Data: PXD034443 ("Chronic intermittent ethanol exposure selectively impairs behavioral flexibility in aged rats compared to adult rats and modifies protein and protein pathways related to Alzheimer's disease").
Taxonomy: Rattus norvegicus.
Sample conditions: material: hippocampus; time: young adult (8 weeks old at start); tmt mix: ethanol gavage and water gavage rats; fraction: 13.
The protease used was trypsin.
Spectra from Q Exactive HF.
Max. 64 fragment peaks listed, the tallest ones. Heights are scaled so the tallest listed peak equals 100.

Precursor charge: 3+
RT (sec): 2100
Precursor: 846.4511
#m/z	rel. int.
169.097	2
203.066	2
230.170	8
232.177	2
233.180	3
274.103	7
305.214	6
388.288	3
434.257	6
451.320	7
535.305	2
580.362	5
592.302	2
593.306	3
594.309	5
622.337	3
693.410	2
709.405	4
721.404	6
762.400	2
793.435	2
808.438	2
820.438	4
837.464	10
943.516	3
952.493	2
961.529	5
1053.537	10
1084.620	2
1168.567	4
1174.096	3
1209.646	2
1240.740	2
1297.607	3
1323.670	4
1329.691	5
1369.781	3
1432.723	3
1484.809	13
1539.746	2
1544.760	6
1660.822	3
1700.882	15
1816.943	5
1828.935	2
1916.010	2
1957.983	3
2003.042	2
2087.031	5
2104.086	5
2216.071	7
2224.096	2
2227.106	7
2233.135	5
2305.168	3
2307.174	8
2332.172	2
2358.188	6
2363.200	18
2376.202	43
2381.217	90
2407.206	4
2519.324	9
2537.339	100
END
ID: (tmtpro)-ETSVSK(tmtpro)EDTDQEEK(tmtpro), probability 99%
Modified residues: a TMTpro tag on the N-terminus, a TMTpro tag on K6 and a TMTpro tag on K14 | Calculated mass: 2536.3326 Da | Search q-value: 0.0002 | Taxon: Rattus norvegicus | Observed mass: 2536.331 Da | Order taken from the database: none
Fragment matches: y(1)+ = 451.320 | y(2)+ = 580.362 | y(3)+ = 709.405 | y(4)+ = 837.464 | y(5)+ = 952.493 | y(6)+ = 1053.537 | y(7)+ = 1168.567 | y(8)+ = 1297.607 | y(10)+ = 1816.943 | y(11)+ = 1916.010 | y(12)+ = 2003.042 | y(13)+ = 2104.086 | b(1)+ = 434.257 | b(2)+ = 535.305 | b(3)+ = 622.337 | b(4)+ = 721.404 | b(5)+ = 808.438 | b(6)+ = 1240.740 | b(7)+ = 1369.781 | b(8)+ = 1484.809 | b(9)++ = 793.435 | b(10)+ = 1700.882 | b(11)+ = 1828.935 | b(12)+ = 1957.983 | b(13)+ = 2087.031 | y(4)-NH3+ = 820.438 | a(4)+ = 693.410 | parent+ = 2537.339 | whole tag = 305.214